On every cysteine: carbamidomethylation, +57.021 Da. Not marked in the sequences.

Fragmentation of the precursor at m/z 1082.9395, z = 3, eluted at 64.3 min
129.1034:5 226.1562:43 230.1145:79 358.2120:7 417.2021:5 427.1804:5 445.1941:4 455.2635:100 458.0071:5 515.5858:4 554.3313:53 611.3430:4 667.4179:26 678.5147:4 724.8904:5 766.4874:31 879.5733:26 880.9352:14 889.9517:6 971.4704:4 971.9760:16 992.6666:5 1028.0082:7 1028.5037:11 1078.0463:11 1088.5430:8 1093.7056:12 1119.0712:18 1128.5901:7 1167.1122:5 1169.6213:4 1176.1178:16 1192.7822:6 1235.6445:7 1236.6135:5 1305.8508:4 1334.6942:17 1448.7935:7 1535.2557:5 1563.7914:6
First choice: TLSDIVSKEDFVLDSEYLVTLLVIVPKPN
Reliability: 99%
Molecular formula: C150H244N32O47 | Neutral mass: 3245.797 Da | Stretches of unproven order: T1-D4, I5-D10, L13-E16, P28-N29
Peak labels: 230.1145 y2; 358.2120 y3; 455.2635 y4; 554.3313 y5; 667.4179 y6; 766.4874 y7; 879.5733 y8; 992.6666 y9; 1093.7056 y10; 1192.7822 y11; 1305.8508 y12; 417.2021 b4; 1088.5430 b10; 1235.6445 b11; 1334.6942 b12; 889.9517 b16++; 971.4704 b17++; 1028.0082 b18++; 611.3430 b6-H2O; 880.9352 b16-H2O++; 1119.0712 b20-H2O++; 1176.1178 b21-NH3++; 226.1562 PK internal; 445.1941 LDSE internal; 1028.5037 b18++ isotope

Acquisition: Taxon: Homo sapiens. The technique used to fragment the peptides was HCD.